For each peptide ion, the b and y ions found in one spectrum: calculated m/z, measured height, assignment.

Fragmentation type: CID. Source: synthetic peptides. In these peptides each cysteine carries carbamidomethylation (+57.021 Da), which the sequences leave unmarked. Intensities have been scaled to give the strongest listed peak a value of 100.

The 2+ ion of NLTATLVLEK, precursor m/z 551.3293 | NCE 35
228.134  23 <b2> | 276.155  5 <y2> | 301.200  2 <y5^2> |
329.182  8 <b3> | 387.242  3 <y7^2> | 389.239  9 <y3> |
400.219  2 <b4> | 437.766  3 <y8^2> | 488.308  9 <y4> |
494.308  5 <y9^2> | 501.267  5 <b5> | 601.392  6 <y5> |
614.351  4 <b6> | 702.440  14 <y6> | 713.419  8 <b7> |
773.477  28 <y7> | 826.503  6 <b8> | 874.524  100 <y8> |
955.546  6 <b9> | 987.608  1 <y9>

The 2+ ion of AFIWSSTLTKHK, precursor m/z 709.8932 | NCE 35
219.113  11 <b2> | 284.172  15 <y2> | 332.197  17 <b3> |
364.227  3 <y6^2> | 412.267  6 <y3> | 451.259  6 <y8^2> |
513.314  20 <y4> | 518.276  23 <b4> | 544.298  53 <y9^2> |
568.311  3 <b10^2> | 600.840  55 <y10^2> | 605.308  12 <b5> |
626.398  14 <y5> | 636.840  20 <b11^2> | 674.375  28 <y11^2> |
692.340  100 <b6> | 727.446  12 <y6> | 793.388  6 <b7> |
814.478  34 <y7> | 901.510  90 <y8> | 906.472  5 <b8> |
1007.520  7 <b9> | 1087.589  63 <y9> | 1135.615  6 <b10> |
1200.674  15 <y10> | 1272.674  15 <b11>

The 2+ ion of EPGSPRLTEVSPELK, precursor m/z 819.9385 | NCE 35
260.197  3 <y2> | 369.201  1 <b7^2> | 371.156  1 <b4> |
389.239  1 <y3> | 401.221  1 <y7^2> | 468.209  1 <b5> |
484.246  1 <b9^2> | 486.292  5 <y4> | 508.287  1 <y9^2> |
573.324  4 <y5> | 577.296  1 <b11^2> | 586.338  2 <y10^2> |
624.310  1 <b6> | 625.822  2 <b12^2> | 634.864  2 <y11^2> |
672.393  7 <y6> | 678.380  2 <y12^2> | 690.344  4 <b13^2> |
706.891  8 <y13^2> | 737.394  3 <b7> | 746.886  10 <b14^2> |
755.417  100 <y14^2> | 801.435  39 <y7> | 838.442  3 <b8> |
902.483  1 <y8> | 967.484  3 <b9> | 1015.567  2 <y9> |
1066.553  4 <b10> | 1153.585  5 <b11> | 1171.668  1 <y10> |
1250.638  2 <b12> | 1268.721  1 <y11> | 1355.753  1 <y12> |
1379.680  5 <b13> | 1412.774  1 <y13> | 1492.764  3 <b14> |
1509.827  1 <y14>

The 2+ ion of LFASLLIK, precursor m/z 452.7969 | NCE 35
147.113  1 <y1> | 260.197  2 <y2> | 261.160  31 <b2> |
287.202  1 <y5^2> | 322.721  1 <y6^2> | 332.197  4 <b3> |
373.281  1 <y3> | 396.255  2 <y7^2> | 419.229  1 <b4> |
486.365  1 <y4> | 532.313  1 <b5> | 573.397  9 <y5> |
644.434  100 <y6> | 645.397  31 <b6> | 758.481  2 <b7> |
791.503  10 <y7>

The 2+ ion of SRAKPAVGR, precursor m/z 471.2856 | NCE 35
175.119  57 <y1> | 222.140  1 <b4^2> | 232.140  12 <y2> |
244.140  38 <b2> | 250.153  3 <y5^2> | 306.185  1 <b6^2> |
314.200  9 <y6^2> | 315.178  21 <b3> | 331.209  6 <y3> |
349.719  4 <y7^2> | 355.719  12 <b7^2> | 384.230  14 <b8^2> |
402.246  3 <y4> | 427.770  14 <y8^2> | 443.272  32 <b4> |
499.299  91 <y5> | 540.325  3 <b5> | 611.362  14 <b6> |
627.394  30 <y6> | 698.431  100 <y7> | 710.431  11 <b7> |
767.452  48 <b8>

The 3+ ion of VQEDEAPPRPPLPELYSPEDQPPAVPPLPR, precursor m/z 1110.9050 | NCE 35
357.177  1 <b3> | 375.237  1 <y7^2> | 385.256  1 <y3> |
472.204  12 <b4> | 472.290  12 <y9^2> | 482.309  2 <y4> |
560.275  1 <b10^2> | 579.361  100 <y5> | 601.246  1 <b5> |
658.354  3 <y12^2> | 665.344  1 <b12^2> | 672.284  8 <b6> |
678.430  6 <y6> | 706.880  7 <y13^2> | 713.870  1 <b13^2> |
749.467  2 <y7> | 750.396  6 <y14^2> | 769.336  1 <b7> |
778.391  1 <b14^2> | 831.928  1 <y15^2> | 834.933  4 <b15^2> |
846.520  12 <y8> | 866.389  1 <b8> | 888.470  1 <y16^2> |
943.572  62 <y9> | 959.981  20 <b17^2> | 1001.518  11 <y18^2> |
1008.507  1 <b18^2> | 1022.490  8 <b9> | 1058.060  1 <y19^2> |
1071.631  14 <y10> | 1073.029  12 <b19^2> | 1119.543  1 <b10> |
1130.542  5 <b20^2> | 1155.112  12 <y21^2> | 1186.658  17 <y11> |
1216.596  1 <b11> | 1243.098  8 <b22^2> | 1281.689  5 <y23^2> |
1291.624  1 <b23^2> | 1315.700  2 <y12> | 1327.143  10 <b24^2> |
1329.680  38 <b12> | 1330.216  38 <y24^2> | 1365.734  10 <y25^2> |
1412.753  22 <y13> | 1426.733  1 <b13> | 1430.256  4 <y26^2> |
1473.730  1 <b27^2> | 1487.769  5 <y27^2> | 1499.785  11 <y14> |
1530.272  4 <b28^2> | 1555.775  2 <b14> | 1662.849  2 <y15> |
1668.859  2 <b15> | 1775.933  1 <y16> | 1831.922  4 <b16> |
1904.975  1 <y17> | 1918.954  5 <b17>

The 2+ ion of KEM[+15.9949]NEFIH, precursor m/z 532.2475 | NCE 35
156.077  30 <y1> | 258.145  3 <b2> | 260.115  1 <b4^2> |
269.161  10 <y2> | 273.140  1 <y4^2> | 324.637  2 <b5^2> |
330.161  1 <y5^2> | 398.171  3 <b6^2> | 405.180  4 <b3> |
416.229  12 <y3> | 454.713  4 <b7^2> | 468.200  14 <y7^2> |
519.223  5 <b4> | 545.272  4 <y4> | 648.266  12 <b5> |
659.315  11 <y5> | 795.334  15 <b6> | 806.350  12 <y6> |
908.418  100 <b7> | 935.393  26 <y7>

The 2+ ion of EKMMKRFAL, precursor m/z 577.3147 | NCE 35
203.139  1 <y2> | 258.145  4 <b2> | 324.664  1 <b5^2> |
350.207  2 <y3> | 383.226  2 <y6^2> | 389.185  15 <b3> |
402.715  1 <b6^2> | 448.746  17 <y7^2> | 476.249  8 <b7^2> |
506.309  28 <y4> | 511.767  100 <b8^2> | 512.793  69 <y8^2> |
520.226  14 <b4> | 634.404  27 <y5> | 648.321  4 <b5> |
765.444  41 <y6> | 804.422  3 <b6> | 896.484  54 <y7> |
951.490  1 <b7> | 1022.527  2 <b8> | 1024.579  1 <y8>

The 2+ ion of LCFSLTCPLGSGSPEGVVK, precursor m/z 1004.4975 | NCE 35
402.271  8 <y4> | 421.190  4 <b3> | 430.230  4 <y9^2> |
508.222  4 <b4> | 515.282  4 <y11^2> | 531.314  8 <y5> |
621.307  7 <b5> | 628.366  47 <y6> | 694.348  5 <y14^2> |
715.398  12 <y7> | 722.354  9 <b6> | 750.890  3 <y15^2> |
772.420  29 <y8> | 794.406  4 <y16^2> | 859.452  23 <y9> |
867.940  18 <y17^2> | 882.385  32 <b7> | 916.473  54 <y10> |
947.956  9 <y18^2> | 979.438  4 <b8> | 1029.557  6 <y11> |
1092.522  11 <b9> | 1126.610  100 <y12> | 1149.543  9 <b10> |
1236.575  12 <b11> | 1286.641  56 <y13> | 1293.597  9 <b12> |
1380.629  22 <b13> | 1387.689  56 <y14> | 1477.681  4 <b14> |
1500.773  9 <y15> | 1587.805  7 <y16> | 1606.724  10 <b15> |
1663.745  2 <b16> | 1734.873  5 <y17> | 1762.814  6 <b17> |
1861.882  8 <b18>

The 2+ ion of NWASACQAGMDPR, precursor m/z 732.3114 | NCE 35
272.172  100 <y2> | 301.130  26 <b2> | 372.167  26 <b3> |
387.199  24 <y3> | 459.199  10 <b4> | 503.216  2 <y9^2> |
518.239  9 <y4> | 530.236  6 <b5> | 546.732  2 <y10^2> |
575.261  35 <y5> | 582.250  7 <y11^2> | 646.298  18 <y6> |
675.290  12 <y12^2> | 690.266  4 <b6> | 774.356  12 <y7> |
818.325  7 <b7> | 889.362  14 <b8> | 934.387  32 <y8> |
946.384  4 <b9> | 1005.424  20 <y9> | 1077.424  29 <b10> |
1092.456  49 <y10> | 1163.493  48 <y11> | 1192.451  92 <b11> |
1289.504  1 <b12>

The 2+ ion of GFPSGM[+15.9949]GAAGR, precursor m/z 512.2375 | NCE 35
175.119  1 <y1> | 205.097  1 <b2> | 216.122  1 <y5^2> |
232.140  1 <y2> | 289.639  1 <y6^2> | 302.150  1 <b3> |
303.178  1 <y3> | 318.150  1 <y7^2> | 374.215  1 <y4> |
389.182  1 <b4> | 410.193  100 <y9^2> | 431.236  1 <y5> |
446.203  1 <b5> | 483.727  1 <y10^2> | 578.271  1 <y6> |
593.239  1 <b6> | 635.293  2 <y7> | 650.260  1 <b7> |
721.297  1 <b8> | 722.325  2 <y8> | 792.334  1 <b9> |
819.378  6 <y9> | 849.356  1 <b10>